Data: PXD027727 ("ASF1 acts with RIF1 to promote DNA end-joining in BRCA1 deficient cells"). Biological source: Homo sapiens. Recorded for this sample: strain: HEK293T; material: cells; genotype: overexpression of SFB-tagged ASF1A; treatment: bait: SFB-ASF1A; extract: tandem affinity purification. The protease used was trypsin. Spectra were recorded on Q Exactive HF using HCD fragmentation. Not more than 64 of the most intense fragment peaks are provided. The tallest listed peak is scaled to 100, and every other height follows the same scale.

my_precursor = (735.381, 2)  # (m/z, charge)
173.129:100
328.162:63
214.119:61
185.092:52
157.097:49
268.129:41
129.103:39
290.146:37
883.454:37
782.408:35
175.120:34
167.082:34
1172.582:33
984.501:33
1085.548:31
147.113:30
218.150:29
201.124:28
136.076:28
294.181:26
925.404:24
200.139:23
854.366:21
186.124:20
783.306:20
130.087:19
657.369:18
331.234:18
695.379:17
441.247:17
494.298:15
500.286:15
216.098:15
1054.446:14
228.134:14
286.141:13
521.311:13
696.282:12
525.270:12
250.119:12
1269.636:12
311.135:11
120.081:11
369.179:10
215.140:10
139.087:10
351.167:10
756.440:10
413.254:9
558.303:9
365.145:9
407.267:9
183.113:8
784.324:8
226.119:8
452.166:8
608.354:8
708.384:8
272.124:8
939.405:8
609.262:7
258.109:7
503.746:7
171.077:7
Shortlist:
#1 TVPSTTTSSNYLAK, 99%
PTMs: none | Chemical formula: C63H104N16O24 | Calculated mass: 1468.7409 Da | Matched intensity: 44% | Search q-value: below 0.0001 | Source protein: Ubinuclein-2 (UBN2, Q6ZU65) | Species: Homo sapiens | Measured neutral mass: 1468.747 Da
Labelled peaks:
147.11  y1
218.15  y2
331.23  y3
494.30  y4
695.38  y6
782.41  y7
883.45  y8
984.50  y9
1085.55  y10
1172.58  y11
1269.64  y12
201.12  b2
129.10  y1-H2O
130.09  y1-NH3
200.14  y2-H2O
183.11  b2-H2O
173.13  a2
268.13  internal PST-H2O
286.14  internal PST
365.15  internal SNY
136.08  Y immonium
Probable co-eluting peptide: LSSQEAASSFGDDR/2 at m/z 735.33, with y1 175.12, y2 290.15, y5 609.26, y8 854.37, y9 925.40, y10 1054.45